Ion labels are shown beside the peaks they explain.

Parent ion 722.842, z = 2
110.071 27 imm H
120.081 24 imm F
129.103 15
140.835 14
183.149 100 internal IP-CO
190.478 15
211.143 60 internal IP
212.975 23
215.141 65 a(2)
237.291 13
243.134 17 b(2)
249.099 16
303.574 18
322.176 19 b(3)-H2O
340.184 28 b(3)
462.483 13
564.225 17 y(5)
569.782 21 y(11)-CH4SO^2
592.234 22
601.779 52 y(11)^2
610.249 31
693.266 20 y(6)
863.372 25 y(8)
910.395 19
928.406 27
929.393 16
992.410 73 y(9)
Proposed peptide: EIPIEGLEFM[Oxidation]GHG
P(correct): 98%
PTMs: oxidation on M10
Molecular formula: C64H97N15O21S
Share of listed intensity explained: 69%
Protein: TP53 regulated inhibitor of apoptosis 1 (TRIAP1, Q0P5E1)

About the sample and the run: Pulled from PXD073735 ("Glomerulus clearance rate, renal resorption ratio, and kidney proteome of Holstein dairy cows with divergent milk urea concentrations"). The analysed material came from Bos taurus. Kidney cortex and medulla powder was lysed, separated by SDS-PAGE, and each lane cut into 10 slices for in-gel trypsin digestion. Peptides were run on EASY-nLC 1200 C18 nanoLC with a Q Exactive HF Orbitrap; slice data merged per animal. Experimental condition: strain: German Holstein; material: kidney cortex and medulla; medium: total mixed ration, 15% crude protein. The sample was digested using trypsin. Acquisition was done on Q Exactive HF.